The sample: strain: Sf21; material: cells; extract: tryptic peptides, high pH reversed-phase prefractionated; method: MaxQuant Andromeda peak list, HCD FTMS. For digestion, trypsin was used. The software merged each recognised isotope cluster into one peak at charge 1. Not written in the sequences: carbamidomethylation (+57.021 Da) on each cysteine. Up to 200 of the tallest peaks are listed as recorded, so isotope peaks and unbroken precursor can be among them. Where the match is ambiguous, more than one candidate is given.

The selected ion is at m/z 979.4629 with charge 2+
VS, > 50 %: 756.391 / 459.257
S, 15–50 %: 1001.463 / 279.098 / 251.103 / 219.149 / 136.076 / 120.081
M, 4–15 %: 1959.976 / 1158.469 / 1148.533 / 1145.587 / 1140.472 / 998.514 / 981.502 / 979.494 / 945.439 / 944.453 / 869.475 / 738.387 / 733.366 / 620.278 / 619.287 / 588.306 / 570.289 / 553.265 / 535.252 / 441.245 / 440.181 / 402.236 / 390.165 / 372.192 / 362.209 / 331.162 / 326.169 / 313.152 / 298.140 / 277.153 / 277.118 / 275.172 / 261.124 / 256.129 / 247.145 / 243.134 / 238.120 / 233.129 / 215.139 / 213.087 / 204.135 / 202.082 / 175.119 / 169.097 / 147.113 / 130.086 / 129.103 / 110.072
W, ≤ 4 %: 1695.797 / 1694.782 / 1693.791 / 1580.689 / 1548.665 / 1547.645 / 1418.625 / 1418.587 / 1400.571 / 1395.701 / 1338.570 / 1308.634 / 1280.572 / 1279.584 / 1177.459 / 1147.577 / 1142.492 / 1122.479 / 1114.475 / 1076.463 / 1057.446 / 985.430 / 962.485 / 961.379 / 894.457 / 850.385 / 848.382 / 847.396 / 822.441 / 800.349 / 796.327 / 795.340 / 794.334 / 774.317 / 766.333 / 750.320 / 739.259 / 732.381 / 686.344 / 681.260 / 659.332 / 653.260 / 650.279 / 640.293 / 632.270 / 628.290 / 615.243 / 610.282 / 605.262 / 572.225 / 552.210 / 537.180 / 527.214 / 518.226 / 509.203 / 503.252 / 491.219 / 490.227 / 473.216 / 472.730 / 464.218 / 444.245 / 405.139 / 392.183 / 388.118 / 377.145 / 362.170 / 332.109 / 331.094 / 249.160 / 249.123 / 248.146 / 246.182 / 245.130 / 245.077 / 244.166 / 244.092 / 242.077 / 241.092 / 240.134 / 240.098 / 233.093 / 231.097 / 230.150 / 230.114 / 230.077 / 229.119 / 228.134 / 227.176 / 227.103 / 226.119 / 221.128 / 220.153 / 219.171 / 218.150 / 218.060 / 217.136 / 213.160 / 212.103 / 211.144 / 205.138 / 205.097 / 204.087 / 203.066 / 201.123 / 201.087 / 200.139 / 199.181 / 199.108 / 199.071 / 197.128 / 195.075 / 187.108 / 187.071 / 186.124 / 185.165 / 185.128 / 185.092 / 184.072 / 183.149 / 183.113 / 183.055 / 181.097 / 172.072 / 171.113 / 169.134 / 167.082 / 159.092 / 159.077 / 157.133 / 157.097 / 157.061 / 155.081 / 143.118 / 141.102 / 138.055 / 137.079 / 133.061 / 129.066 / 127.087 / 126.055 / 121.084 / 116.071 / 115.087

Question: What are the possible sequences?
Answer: DYIGNSYFEIPAEPSAGK
How sure: 0.99

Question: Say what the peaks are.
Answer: y5 = 459.257; y8 = 756.391; a2 = 251.103; immonium F = 120.081; b2 = 279.098; immonium Y = 136.076; internal-PAE = 298.140; y1-H2O = 129.103; y5-H2O = 441.245; y1 = 147.113; y9 = 869.475; y2 = 204.135; internal-EI = 243.134; y3 = 275.172; y6-H2O = 570.289; internal-EI-CO = 215.139; y11 = 1145.587; internal-FE = 277.118; internal-YFEI = 553.265; y1-NH3 = 130.086; internal-PSA = 256.129; y10 = 998.514; internal-YFE = 440.181; internal-YI = 277.153; internal-PSA-H2O = 238.120; internal-NS = 202.082; internal-PA = 169.097; internal-PSAG = 313.152; internal-YI-CO = 249.160; b3 = 392.183; internal-PS = 185.092; internal-IG = 171.113; internal-SYFE = 527.214; b6 = 650.279; y2-H2O = 186.124; internal-PS-H2O = 167.082; y7 = 659.332; internal-PA-CO = 141.102; internal-EP = 227.103; internal-IP = 211.144; internal-GN = 172.072; b6-H2O = 632.270; immonium F iso1 = 121.084; internal-IP-CO = 183.149; internal-FE-CO = 249.123; y2-NH3 = 187.108; internal-PS-CO = 157.097; internal-AG = 129.066; internal-EP-CO = 199.108; immonium Y iso1 = 137.079; internal-IG-CO = 143.118; internal-SA = 159.077; internal-AE = 201.087; internal-NS-H2O = 184.072; y2 iso1 = 205.138

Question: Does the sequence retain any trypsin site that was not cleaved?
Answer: No.

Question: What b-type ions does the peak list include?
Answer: b2, b3 and b6.

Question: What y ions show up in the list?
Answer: y1, y2, y3, y5, y7, y8, y9, y10 and y11.